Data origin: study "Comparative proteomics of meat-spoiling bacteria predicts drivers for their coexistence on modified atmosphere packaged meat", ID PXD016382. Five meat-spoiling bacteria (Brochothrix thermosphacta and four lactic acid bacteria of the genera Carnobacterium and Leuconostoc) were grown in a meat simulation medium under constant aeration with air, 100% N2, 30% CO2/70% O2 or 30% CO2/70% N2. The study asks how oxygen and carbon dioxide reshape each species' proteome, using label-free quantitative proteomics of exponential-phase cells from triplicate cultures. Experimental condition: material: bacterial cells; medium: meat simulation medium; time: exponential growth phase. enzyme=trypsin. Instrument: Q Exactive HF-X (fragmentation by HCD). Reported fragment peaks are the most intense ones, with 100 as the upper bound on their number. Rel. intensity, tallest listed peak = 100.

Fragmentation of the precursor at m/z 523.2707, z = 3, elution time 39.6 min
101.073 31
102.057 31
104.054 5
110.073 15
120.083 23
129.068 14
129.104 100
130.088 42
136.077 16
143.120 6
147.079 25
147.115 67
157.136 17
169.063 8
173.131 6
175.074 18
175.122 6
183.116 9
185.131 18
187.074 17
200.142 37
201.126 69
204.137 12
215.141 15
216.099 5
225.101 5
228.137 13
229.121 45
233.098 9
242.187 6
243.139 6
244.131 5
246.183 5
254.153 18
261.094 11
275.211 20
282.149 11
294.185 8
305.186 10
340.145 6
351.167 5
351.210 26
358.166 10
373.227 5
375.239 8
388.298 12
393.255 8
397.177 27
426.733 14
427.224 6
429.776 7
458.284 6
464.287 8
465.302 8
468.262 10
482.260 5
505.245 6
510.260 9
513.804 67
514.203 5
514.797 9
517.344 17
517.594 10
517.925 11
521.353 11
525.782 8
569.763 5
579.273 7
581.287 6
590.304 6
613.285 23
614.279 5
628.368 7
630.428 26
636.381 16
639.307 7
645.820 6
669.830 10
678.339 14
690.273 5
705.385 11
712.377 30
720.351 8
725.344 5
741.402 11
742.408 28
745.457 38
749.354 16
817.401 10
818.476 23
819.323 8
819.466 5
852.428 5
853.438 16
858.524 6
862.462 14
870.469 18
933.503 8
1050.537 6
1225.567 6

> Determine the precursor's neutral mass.
A neutral mass of 1566.790 Da follows from (m/z − 1.00728) × 3.

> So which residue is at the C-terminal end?
Lysine (K).

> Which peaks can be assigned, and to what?
- y1 +K, 147.115
- y2 +V, 246.183
- y3 +F, 393.255
- y4 +K, 521.353
- y5 +D, 636.381
- y6^2 +L, 375.239
- y8^2 +GE, 468.262
- y9 +N[+0.9840], 1050.537
- y9^2, 525.782
- y10^2 +E, 590.304
- y12^2 +ME, 720.351
- b6, 690.273
- b7 +E, 819.323
- y1-18, 129.104
- y1-17, 130.088
- y10-18^2, 581.287
- y11-18^2, 645.820
- b10-18^2, 579.273
- prec-17^3, 517.594
- immonium E, 102.057
- immonium M, 104.054
- immonium F, 120.083
- prec-17^3 13C, 517.925

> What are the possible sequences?
KMEEN[+0.9840]GELDKFVK
Reliability: 0.98

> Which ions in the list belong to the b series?
b6 and b7.